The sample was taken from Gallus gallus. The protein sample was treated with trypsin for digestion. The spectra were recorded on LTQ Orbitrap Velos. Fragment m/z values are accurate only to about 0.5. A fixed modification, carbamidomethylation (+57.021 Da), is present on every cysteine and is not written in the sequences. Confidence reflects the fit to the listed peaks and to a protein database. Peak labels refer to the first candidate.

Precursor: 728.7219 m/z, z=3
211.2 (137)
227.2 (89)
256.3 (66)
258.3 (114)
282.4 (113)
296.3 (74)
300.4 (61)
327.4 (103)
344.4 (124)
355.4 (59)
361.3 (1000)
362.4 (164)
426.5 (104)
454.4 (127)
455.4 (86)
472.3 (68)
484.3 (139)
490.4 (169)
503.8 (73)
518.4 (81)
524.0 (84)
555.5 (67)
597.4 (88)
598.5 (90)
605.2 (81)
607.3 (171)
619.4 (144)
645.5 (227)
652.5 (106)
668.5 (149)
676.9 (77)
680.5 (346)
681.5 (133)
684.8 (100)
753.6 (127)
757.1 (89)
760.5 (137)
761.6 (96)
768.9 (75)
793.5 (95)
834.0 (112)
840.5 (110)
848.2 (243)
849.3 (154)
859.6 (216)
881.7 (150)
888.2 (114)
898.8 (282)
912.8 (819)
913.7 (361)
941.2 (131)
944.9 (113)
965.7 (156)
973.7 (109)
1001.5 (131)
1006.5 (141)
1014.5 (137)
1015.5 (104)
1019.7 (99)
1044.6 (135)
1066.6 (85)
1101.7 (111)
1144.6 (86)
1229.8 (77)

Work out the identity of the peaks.
y2 +WR (361.3), y3 +E (490.4), y4 +E (619.4), y18^2 (1014.5), y18^3 (676.9), b2 +RV (256.3), b3 +V (355.4), b4 +V (454.4), b6 +PE (680.5), b7 +L (793.5), b9^2 +SS (484.3), b16^2 (848.2), b17^2 +E (912.8), y3-H2O (472.3), y8-NH3 (1044.6), b10-H2O^2 (503.8), a3 (327.4), y2 M+1 (362.4), b6 M+1 (681.5)

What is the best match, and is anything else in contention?
RVVVPELSSGVASRQEEWR (confidence 99%)